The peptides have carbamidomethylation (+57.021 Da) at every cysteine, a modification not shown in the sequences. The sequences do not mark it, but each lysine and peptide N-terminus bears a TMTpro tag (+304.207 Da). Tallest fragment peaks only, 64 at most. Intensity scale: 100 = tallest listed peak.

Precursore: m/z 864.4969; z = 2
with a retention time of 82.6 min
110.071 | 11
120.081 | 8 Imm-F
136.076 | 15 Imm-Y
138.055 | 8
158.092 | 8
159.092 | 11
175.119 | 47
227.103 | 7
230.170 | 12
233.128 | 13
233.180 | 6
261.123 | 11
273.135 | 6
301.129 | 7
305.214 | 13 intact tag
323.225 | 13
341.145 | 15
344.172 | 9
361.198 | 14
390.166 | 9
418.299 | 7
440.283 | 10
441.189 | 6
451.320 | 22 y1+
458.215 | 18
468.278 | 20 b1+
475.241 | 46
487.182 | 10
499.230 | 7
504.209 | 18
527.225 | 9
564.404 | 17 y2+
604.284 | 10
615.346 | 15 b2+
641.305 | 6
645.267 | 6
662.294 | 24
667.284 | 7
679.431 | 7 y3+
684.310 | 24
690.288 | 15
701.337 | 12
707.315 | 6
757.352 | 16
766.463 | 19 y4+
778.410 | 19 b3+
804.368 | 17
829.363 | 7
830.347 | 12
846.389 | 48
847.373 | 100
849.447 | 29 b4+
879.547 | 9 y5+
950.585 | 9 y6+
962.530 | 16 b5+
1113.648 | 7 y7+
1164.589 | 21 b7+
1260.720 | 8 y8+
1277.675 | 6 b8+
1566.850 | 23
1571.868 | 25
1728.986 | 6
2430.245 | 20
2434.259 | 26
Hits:
- YFYAISDIK (0.99)
Molecular formula: C71[13C]14H128N12[15N]4O21
Monoisotopic mass: 1726.9791 Da
Precursor mass error: +0.1 ppm
Residues the ladder does not order: none

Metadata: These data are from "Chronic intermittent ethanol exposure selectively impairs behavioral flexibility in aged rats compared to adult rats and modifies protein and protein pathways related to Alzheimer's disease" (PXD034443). Origin (species): Rattus norvegicus. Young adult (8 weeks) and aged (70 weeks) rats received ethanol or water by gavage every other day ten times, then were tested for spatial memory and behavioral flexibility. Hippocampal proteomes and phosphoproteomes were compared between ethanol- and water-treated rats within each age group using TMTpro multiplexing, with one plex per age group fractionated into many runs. The sample: material: hippocampus; time: young adult (8 weeks old at start); tmt mix: ethanol gavage and water gavage rats; fraction: 14. Cleavage enzyme: trypsin. Spectrometer: Q Exactive HF.